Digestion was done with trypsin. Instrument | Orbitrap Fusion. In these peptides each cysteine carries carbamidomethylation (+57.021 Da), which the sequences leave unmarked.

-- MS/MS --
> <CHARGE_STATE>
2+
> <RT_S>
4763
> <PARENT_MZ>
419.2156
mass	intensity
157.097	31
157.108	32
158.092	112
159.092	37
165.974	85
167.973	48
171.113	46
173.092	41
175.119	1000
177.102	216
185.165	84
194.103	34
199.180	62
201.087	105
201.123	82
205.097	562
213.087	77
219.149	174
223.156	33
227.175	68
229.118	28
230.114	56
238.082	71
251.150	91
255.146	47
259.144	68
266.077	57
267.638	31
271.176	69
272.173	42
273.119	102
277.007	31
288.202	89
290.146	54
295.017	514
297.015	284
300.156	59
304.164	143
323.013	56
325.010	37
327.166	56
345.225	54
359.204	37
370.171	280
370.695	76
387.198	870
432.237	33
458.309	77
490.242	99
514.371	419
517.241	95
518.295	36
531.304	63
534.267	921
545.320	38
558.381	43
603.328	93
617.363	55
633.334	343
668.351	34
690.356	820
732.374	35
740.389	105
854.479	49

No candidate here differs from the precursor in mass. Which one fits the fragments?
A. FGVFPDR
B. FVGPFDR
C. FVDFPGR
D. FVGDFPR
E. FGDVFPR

The answer is FGVFPDR, option A. b and y ions that find a matching peak: 9 for A, 6 for B, 2 for C, 6 for D and 5 for E.

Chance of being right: 0.99
Identified fragments: 175.119 [y1 +R]; 290.146 [y2 +D]; 387.198 [y3 +P]; 534.267 [y4 +F]; 267.638 [y4++]; 633.334 [y5 +V]; 690.356 [y6 +G]; 205.097 [b2 +FG]; 304.164 [b3 +V]; 157.108 [y1-H2O]; 158.092 [y1-NH3]; 273.119 [y2-NH3]; 370.171 [y3-NH3]; 517.241 [y4-NH3]; 177.102 [a2]; 157.097 [int(GV)]; 213.087 [int(PD)]